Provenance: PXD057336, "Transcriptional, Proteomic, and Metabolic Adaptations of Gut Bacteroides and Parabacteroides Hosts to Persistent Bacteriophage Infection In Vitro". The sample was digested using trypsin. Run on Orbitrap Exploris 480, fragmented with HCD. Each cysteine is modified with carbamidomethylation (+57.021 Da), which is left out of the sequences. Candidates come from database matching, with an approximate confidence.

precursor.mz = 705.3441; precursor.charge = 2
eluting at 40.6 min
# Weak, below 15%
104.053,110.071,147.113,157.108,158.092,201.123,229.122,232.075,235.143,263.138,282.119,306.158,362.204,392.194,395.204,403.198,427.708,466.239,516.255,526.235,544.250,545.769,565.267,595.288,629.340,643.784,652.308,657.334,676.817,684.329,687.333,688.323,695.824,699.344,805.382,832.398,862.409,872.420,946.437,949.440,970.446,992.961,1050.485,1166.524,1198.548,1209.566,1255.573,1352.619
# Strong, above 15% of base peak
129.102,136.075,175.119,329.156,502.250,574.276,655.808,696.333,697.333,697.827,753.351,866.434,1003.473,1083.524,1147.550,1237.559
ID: VYGSHLGTEQYR
Posterior probability: 99%
Next best: -
Modified residues: none
Chemical formula: C62H92N18O20
Theoretical neutral mass: 1408.6735 Da
Error: +0.1 ppm
Measured neutral mass: 1408.674 Da
Labelled peaks: {"175.119": "y1", "466.239": "y3", "595.288": "y4", "696.333": "y5", "753.351": "y6", "866.434": "y7", "502.250": "y8++", "545.769": "y9++", "1147.550": "y10", "574.276": "y10++", "655.808": "y11++", "263.138": "b2", "544.250": "b5", "657.334": "b6", "157.108": "y1-H2O", "158.092": "y1-NH3", "565.267": "y10-H2O++", "526.235": "b5-H2O", "235.143": "a2", "516.255": "a5", "629.340": "a6", "282.119": "int. GSH", "395.204": "int. GSHL", "110.071": "immonium H", "136.075": "immonium Y"}
Further peaks fit a co-eluting peptide: RGDIGNTSAMYAR, 2+, precursor 706.34. Ions: b3 329.156, b9 872.420, y9 970.446, y10 1083.524, b11 1166.524, y11 1198.548, b12 1237.559, y12 1255.573